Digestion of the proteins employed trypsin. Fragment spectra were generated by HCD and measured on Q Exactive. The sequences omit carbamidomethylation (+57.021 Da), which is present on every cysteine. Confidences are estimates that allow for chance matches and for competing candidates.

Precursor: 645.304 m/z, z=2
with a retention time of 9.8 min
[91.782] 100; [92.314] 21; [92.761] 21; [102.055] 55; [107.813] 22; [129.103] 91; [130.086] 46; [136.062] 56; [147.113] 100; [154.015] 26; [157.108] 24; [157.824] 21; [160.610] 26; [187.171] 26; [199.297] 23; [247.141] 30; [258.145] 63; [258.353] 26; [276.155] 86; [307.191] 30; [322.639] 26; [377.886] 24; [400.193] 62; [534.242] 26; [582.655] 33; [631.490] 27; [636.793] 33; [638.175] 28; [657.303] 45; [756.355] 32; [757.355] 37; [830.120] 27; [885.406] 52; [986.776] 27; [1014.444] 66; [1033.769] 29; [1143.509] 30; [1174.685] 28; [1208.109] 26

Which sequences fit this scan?
RQDQEVEEEK 0.99

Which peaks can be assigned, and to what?
102.055: Imm-E
129.103: y1-H2O
130.086: y1-NH3
147.113: y1
258.145: y2-H2O
276.155: y2
400.193: b3
534.242: y4
636.793: p-NH3²⁺
657.303: b5
756.355: b6
885.406: b7
1014.444: b8
1143.509: b9